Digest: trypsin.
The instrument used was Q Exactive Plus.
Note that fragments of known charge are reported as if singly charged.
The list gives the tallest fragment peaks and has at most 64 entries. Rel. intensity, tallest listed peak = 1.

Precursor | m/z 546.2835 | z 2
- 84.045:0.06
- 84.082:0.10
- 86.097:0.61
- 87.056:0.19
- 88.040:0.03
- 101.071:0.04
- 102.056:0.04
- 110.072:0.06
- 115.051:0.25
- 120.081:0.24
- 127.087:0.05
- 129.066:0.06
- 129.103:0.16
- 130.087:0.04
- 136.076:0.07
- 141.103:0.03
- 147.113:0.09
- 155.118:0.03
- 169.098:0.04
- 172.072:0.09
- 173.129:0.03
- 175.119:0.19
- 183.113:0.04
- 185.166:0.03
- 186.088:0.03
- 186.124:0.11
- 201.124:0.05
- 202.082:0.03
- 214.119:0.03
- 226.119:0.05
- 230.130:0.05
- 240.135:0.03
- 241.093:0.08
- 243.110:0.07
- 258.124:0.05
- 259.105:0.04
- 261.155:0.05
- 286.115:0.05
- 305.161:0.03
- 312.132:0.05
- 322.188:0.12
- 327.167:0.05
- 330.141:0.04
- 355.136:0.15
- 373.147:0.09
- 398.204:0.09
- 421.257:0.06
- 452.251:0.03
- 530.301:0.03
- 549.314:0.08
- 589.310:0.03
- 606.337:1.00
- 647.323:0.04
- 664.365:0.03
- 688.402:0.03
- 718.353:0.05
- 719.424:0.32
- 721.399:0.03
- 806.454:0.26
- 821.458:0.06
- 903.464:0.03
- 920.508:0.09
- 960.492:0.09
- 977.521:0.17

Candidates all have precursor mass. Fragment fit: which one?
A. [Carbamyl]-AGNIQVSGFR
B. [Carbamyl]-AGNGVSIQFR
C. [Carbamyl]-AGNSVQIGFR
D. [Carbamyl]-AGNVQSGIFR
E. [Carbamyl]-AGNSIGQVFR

E.

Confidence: good
Matched peaks: {"y1": 175.119, "y2": 322.188, "y3": 421.257, "y4": 549.314, "y5": 606.337, "y6": 719.424, "y7": 806.454, "y9": 977.521, "b1": 115.051, "b2": 172.072, "b3": 286.115, "b4": 373.147, "y2-NH3": 305.161, "y5-NH3": 589.310, "y8-NH3": 903.464, "y9-NH3": 960.492, "b4-H2O": 355.136, "a1": 87.056, "a3": 258.124, "internal-SI-CO": 173.129, "internal-SI-H2O": 183.113, "internal-GQ": 186.088, "internal-SI": 201.124, "internal-NS": 202.082, "internal-GNS-H2O": 241.093, "internal-GNS": 259.105, "immonium Q-NH3": 84.045, "immonium L/I": 86.097, "immonium Q": 101.071, "immonium F": 120.081}